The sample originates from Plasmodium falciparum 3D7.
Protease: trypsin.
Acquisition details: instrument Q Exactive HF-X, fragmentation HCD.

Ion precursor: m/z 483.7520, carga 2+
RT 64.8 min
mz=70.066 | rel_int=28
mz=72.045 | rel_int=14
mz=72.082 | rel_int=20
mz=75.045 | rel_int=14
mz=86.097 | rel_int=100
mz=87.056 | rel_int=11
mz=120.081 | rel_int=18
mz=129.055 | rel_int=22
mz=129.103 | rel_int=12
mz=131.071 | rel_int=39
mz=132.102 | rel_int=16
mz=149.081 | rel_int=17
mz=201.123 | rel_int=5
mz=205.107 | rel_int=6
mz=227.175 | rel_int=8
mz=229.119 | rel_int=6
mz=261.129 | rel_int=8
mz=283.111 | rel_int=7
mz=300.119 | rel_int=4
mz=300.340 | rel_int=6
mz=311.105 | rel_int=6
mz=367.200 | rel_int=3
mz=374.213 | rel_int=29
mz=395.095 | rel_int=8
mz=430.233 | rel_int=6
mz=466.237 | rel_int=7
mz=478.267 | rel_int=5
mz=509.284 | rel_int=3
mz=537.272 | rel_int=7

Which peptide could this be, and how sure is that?
ILM[Oxidation]YPSNI
Estimated probability: 98%

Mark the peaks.
imm(L/I) = 86.097; b3 = 374.213; imm(P) = 70.066; y1 = 132.102; imm(N) = 87.056; LM[Oxidation] internal = 261.129; b2 = 227.175; b4 = 537.272; M[Oxidation]Y-28 internal = 283.111; M[Oxidation]Y internal = 311.105; y2-17 = 229.119; y4 = 430.233; a4 = 509.284

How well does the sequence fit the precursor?
The m/z should be 483.7519 in theory, so the error is +0.3 ppm.

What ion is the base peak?
The peak at m/z 86.097 is assigned to imm(L/I), which represents the immonium ion of leucine or isoleucine.

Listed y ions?
y1 and y4.